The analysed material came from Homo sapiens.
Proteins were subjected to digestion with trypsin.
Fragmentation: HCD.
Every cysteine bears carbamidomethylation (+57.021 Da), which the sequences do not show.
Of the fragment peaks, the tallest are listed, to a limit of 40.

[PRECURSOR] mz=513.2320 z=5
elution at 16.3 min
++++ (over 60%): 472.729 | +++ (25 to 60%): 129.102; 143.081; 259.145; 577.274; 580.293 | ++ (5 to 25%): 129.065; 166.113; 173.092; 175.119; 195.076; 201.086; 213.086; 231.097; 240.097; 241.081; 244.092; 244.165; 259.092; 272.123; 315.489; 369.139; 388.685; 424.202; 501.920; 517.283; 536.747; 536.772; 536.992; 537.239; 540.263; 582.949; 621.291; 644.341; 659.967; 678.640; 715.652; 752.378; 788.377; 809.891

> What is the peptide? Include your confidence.
1. AAEEQGDDQDSEKSKPAGSDGERR (prob. 99%)

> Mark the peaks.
{"AG internal": 129.07, "b_2": 143.08, "y_2(2+)": 166.11, "AE-28 internal": 173.09, "y_1": 175.12, "AE internal": 201.09, "EE-28 internal": 231.10, "EE-18 internal": 241.08, "DQ internal": 244.09, "EE internal": 259.09, "y_4(2+)": 259.15, "b_3": 272.12, "y_9(3+)": 315.49, "y_7(2+)": 388.69, "y_8(2+)": 424.20, "y_9(2+)": 472.73, "y_14(3+)": 501.92, "y_4": 517.28, "y_10(2+)": 536.77, "y_15(3+)": 540.26, "y_11(2+)": 580.29, "y_16(3+)": 582.95, "y_17(3+)": 621.29, "y_12(2+)": 644.34, "y_19(3+)": 678.64, "y_14(2+)": 752.38, "y_15(2+)": 809.89}

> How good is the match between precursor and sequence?
By calculation the m/z is 513.2318, which means an error of +0.4 ppm.

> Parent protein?
Heterogeneous nuclear ribonucleoprotein U-like protein 2 (HNRNPUL2, Q1KMD3), residues 175 to 198.